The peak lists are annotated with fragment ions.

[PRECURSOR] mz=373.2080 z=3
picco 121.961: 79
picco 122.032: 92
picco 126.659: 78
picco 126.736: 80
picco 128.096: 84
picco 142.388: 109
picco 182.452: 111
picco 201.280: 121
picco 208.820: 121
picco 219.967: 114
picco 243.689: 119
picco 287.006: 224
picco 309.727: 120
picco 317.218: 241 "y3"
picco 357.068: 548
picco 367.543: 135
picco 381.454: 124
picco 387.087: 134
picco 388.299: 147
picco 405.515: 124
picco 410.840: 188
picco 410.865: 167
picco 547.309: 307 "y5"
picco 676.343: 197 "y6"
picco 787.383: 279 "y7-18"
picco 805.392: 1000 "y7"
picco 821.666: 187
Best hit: AIKEETELGK - 0.90
Modified residues: none
Formula: C48H84N12O18
Mass error: -0.4 ppm
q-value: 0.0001
Protein: Adenylate kinase (adk, P65201)
Neutral mass: 1116.602 Da

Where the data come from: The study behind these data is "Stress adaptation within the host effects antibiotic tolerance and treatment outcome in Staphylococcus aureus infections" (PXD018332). The material is from Staphylococcus aureus. Sample conditions: extract: insoluble protein fraction, trypsin digest. Digestion enzyme: trypsin. Mass spectrometer used: Q Exactive.